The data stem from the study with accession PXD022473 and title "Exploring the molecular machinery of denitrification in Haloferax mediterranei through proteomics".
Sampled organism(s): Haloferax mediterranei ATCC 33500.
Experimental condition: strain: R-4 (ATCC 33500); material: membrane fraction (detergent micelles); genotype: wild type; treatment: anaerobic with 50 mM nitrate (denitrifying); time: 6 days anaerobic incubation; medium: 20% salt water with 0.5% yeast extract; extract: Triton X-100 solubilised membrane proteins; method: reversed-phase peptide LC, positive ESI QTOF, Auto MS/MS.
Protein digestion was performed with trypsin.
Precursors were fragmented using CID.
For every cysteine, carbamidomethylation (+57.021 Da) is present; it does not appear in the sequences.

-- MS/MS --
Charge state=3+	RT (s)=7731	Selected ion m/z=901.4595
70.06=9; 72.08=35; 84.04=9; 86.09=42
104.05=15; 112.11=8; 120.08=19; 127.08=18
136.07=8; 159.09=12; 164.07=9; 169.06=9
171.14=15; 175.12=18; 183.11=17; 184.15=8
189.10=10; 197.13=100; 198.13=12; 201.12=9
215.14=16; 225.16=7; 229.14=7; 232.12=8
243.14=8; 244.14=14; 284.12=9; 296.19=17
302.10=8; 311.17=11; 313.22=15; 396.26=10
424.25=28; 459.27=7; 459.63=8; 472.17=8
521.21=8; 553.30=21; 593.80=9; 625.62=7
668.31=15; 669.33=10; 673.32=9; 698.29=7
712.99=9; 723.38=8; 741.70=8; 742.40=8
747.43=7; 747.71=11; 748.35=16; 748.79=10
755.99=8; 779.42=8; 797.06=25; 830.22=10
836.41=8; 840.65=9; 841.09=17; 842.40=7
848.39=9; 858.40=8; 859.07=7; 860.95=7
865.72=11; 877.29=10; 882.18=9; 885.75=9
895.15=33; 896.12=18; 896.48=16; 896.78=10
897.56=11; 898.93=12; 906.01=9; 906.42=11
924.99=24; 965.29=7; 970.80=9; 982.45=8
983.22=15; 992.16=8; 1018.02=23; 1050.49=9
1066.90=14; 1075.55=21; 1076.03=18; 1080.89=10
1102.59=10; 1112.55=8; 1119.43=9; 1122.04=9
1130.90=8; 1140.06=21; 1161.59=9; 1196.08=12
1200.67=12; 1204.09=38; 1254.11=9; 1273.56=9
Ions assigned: 175.12 y1; 1200.67 y10; 779.42 y13^2+; 860.95 y14^2+; 896.48 y15^2+; 924.99 y16^2+; 1018.02 y17^2+; 1075.55 y18^2+; 1140.06 y19^2+; 1204.09 y20^2+; 197.13 b2; 296.19 b3; 424.25 b4; 553.30 b5; 668.31 b6; 982.45 b9; 742.40 y6-NH3; 898.93 b16-H2O^2+; 112.11 a1; 396.26 a4; 313.22 internal LKA; 72.08 immonium V; 84.04 immonium E-H2O; 86.09 immonium L/I; 136.07 immonium Y; 159.09 immonium W; 198.13 b2 M+1
Ranked matches:
- [Delta:H(2)C(2)]-IGVQEDWGAYIEDLKAEITEQLR, probability 85%
Modifications: an acetaldehyde adduct on the N-terminus | Calculated monoisotopic mass: 2701.3599 Da | Mass error: -1.2 ppm | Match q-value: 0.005